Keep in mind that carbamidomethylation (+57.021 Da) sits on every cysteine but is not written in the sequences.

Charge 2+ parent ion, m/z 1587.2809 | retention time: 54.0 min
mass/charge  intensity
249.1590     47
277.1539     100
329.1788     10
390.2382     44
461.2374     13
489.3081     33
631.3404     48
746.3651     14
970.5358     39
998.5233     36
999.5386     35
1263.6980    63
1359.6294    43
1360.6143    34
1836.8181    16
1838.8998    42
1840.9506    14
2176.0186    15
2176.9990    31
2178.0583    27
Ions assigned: y4 at 461.2374 | y6 +AV at 631.3404 | y7 +D at 746.3651 | y13 at 1359.6294 | y17 at 1836.8181 | y20 +PLE at 2176.0186 | b2 +YL at 277.1539 | b3 +I at 390.2382 | b4 +V at 489.3081 | b9 at 998.5233 | y3-H2O at 329.1788 | a2 at 249.1590 | a9 at 970.5358
Top candidate: YLIVVTDGHPLEGYKEPCGGLEDAVNEAK
Chance of being right: 90%
Other possibilities: none close
Modifications: only the fixed ones
Formula: C140H217N35O47S
Precursor mass error: +2.7 ppm
Intensity explained: 65%
Bonds covered: 9 of 28
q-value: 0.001
From protein: Collagen alpha-1(VI) chain (COL6A1, P12109)
Taxon: Homo sapiens
Order not shown by the fragments: Y1-L2, V5-H9, P10-E12, G13-E16, P17-E22, A24-V25, N26-K29

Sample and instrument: The sample was sourced from Homo sapiens. Experimental condition: material: skin, forearm (sun-exposed). Proteins were digested with trypsin. Instrument of acquisition: LTQ Orbitrap Velos.